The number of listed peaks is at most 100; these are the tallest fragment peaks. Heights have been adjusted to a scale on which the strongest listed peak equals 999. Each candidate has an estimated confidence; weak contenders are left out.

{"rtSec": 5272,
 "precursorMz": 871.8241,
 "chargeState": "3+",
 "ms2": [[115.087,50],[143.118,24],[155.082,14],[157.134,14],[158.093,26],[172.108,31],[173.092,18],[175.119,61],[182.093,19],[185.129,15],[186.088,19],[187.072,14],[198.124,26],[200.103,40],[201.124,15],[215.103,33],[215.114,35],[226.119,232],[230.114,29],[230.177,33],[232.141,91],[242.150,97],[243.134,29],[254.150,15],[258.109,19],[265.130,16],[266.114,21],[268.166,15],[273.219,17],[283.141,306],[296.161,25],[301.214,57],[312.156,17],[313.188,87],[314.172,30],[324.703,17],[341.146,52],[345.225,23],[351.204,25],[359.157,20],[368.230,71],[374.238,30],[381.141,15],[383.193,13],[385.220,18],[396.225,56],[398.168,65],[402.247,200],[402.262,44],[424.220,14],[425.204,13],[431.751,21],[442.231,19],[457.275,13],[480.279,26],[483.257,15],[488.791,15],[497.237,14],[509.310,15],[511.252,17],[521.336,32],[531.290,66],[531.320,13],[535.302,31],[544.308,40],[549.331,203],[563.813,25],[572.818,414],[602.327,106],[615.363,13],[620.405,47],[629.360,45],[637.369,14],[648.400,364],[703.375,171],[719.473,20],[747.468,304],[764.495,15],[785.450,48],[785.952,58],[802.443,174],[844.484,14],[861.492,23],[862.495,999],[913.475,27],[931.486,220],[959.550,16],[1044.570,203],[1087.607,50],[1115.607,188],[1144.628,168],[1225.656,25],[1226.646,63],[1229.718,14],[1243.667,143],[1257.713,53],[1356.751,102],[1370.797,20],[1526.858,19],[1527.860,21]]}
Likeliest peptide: (tmt)-ATFVVDPQGIIQAIEVTAEGIGR
Reliability: 0.99
Calculated mass: 2612.4377 Da; Share of listed intensity explained: 76%; Bonds covered: 19 of 22; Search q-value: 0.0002; Protein's organism: Escherichia coli; Neutral mass: 2612.450 Da
Fragment assignments:
862.495	b6
648.400	b4
283.141	int PQG
747.468	b5
226.119	int PQ
931.486	y9
1044.570	y10
402.247	y4
1115.607	y11
802.443	y8
703.375	y7
1144.628	b9
1243.667	y12
602.327	y6
1356.751	y13
242.150	int IQ
232.141	y2
313.188	int IQA
531.290	y5
398.168	int DPQG
1226.646	y12-NH3
175.119	y1
396.225	int PQGI
1257.713	b10
341.146	int DPQ
1087.607	b8
200.103	int QA
215.114	y2-NH3
215.103	int VD
172.108	int QA-CO
314.172	int VVD
243.134	int IE
913.475	y9-H2O
158.093	y1-NH3
198.124	int PQ-CO
1225.656	y12-H2O
345.225	y3
1527.860	y15 M+1
1370.797	b11
359.157	int TAEG
1526.858	y15
186.088	int QG
258.109	int AEG
442.231	int QAIE
173.092	int TA
385.220	y4-NH3
312.156	int VDP
959.550	b7
201.124	int VT
185.129	int AI
509.310	int PQGII
157.134	int AI-CO
637.369	int PQGIIQ
844.484	b6-H2O
155.082	int TA-H2O
187.072	int EG
1229.718	a10

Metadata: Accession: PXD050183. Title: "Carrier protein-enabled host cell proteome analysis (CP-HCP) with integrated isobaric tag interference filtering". The sample material stems from Escherichia coli. Sample details: strain: DH5-alpha; material: cell lysate digest; medium: LB broth. The protease here was trypsin. Peptides were fragmented with HCD and the spectra were recorded on Orbitrap Fusion.